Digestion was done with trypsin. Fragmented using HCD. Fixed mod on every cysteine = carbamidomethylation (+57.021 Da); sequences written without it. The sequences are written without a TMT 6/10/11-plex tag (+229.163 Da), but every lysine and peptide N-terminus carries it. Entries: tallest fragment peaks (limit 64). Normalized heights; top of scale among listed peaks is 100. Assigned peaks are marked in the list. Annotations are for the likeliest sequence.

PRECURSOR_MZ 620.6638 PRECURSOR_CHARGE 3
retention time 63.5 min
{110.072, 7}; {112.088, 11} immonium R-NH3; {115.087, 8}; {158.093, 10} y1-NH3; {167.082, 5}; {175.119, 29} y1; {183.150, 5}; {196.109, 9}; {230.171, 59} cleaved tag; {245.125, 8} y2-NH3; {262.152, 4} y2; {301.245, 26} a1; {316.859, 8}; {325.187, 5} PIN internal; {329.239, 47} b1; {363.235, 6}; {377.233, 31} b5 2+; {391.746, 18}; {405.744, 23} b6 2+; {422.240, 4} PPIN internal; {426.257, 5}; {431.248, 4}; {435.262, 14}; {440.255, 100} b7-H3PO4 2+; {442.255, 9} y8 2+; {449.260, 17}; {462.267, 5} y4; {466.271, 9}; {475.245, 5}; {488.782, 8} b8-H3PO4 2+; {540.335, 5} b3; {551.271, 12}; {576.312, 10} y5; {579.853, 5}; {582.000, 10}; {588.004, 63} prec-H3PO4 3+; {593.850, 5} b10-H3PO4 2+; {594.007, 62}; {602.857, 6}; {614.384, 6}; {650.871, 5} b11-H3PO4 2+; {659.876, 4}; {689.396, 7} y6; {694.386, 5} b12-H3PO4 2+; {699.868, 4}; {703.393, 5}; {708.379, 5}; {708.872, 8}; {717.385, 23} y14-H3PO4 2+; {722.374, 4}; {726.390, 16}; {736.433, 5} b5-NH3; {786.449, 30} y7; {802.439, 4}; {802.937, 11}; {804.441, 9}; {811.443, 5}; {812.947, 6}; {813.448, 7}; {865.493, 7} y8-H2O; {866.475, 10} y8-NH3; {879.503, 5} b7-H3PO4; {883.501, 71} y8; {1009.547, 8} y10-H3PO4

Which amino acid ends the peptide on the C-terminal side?
Arginine, written R.

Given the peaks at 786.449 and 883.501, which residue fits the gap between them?
The interval measures 97.052 and matches proline (P), residue mass 97.053.

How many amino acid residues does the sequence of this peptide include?
The peptide has 15 residues.

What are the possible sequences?
VPNGRGS[Phospho]PPINSLSR
How sure: 0.99
Next best: none found